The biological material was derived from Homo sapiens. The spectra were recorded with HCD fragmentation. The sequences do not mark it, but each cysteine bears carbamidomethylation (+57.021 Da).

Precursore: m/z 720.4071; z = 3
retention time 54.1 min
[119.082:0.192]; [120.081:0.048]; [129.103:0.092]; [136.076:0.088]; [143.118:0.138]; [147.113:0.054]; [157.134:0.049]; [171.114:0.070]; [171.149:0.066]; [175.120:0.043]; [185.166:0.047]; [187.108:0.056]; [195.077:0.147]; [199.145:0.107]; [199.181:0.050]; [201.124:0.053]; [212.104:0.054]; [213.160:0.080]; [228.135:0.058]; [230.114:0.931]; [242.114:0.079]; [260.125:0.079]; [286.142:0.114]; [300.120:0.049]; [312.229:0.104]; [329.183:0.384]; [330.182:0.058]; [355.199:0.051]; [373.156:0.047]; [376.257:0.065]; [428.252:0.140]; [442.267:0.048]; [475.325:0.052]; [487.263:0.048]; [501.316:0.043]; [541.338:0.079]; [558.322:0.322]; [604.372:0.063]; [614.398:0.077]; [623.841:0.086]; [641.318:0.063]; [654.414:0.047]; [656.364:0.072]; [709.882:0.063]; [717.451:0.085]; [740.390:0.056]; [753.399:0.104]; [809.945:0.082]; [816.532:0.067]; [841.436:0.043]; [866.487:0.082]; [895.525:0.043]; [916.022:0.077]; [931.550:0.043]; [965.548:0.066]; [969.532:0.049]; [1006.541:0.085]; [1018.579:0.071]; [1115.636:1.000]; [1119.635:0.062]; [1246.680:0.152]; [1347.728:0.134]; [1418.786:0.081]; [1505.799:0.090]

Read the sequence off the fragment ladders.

Neutral precursor mass: 2158.199 Da, from m/z 720.4071 at charge 3+.

The y series goes from the C-terminus, and its starting value is water plus a proton (19.018):
y1 147.113: +128.095 = K
y3 376.257: +229.144 = a gap that could be K + T
y4 475.325: +99.068 = V
y5 604.372: +129.047 = E
y6 717.451: +113.079 = L/I
y7 816.532: +99.081 = V
y8 931.550: +115.018 = D
y9 1018.579: +87.029 = S
y10 1115.636: +97.057 = P
y11 1246.680: +131.044 = M
y12 1347.728: +101.048 = T
y14 1505.799: +158.071 = a gap that could be A + S, or G + T
Interval from the last y ion to the full peptide (MH+): 653.41 = an unread stretch

The b series is read from the N-terminus and starts from a proton (1.007):
b2 230.114: +229.107 = a gap that could be Q + T
b3 329.183: +99.069 = V
b4 428.252: +99.069 = V
b5 541.338: +113.086 = L/I
b6 654.414: +113.076 = L/I

What the steps support is [229.107]VVLL[158.071]TMPSDVLEV[229.144]K; they leave the rest open. I and L are not distinguished.

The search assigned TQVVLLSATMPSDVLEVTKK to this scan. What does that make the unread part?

229.107 Da is TQ, whose residues add up to 229.106.
158.071 Da is SA, whose residues add up to 158.069.
229.144 Da is TK, whose residues add up to 229.143.
Total: 2158.192 Da calculated, 2158.199 Da from the precursor.

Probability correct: 0.99
Peak assignments: {"y1": 147.113, "y3": 376.257, "y4": 475.325, "y5": 604.372, "y6": 717.451, "y7": 816.532, "y8": 931.550, "y9": 1018.579, "y10": 1115.636, "y10++": 558.322, "y11": 1246.680, "y11++": 623.841, "y12": 1347.728, "y13++": 709.882, "y14": 1505.799, "y14++": 753.399, "y15++": 809.945, "y16++": 866.487, "y17++": 916.022, "y18++": 965.548, "b2": 230.114, "b3": 329.183, "b4": 428.252, "b5": 541.338, "b6": 654.414, "y1-H2O": 129.103, "b2-H2O": 212.104, "b9-H2O": 895.525, "int VV-CO": 171.149, "int VL-CO": 185.166, "int VV": 199.145, "int LS": 201.124, "int VL": 213.160, "int QV": 228.135, "int SAT-H2O": 242.114, "int SAT": 260.125, "int PSD": 300.120, "int VVL": 312.229, "int PSDVLE": 641.318}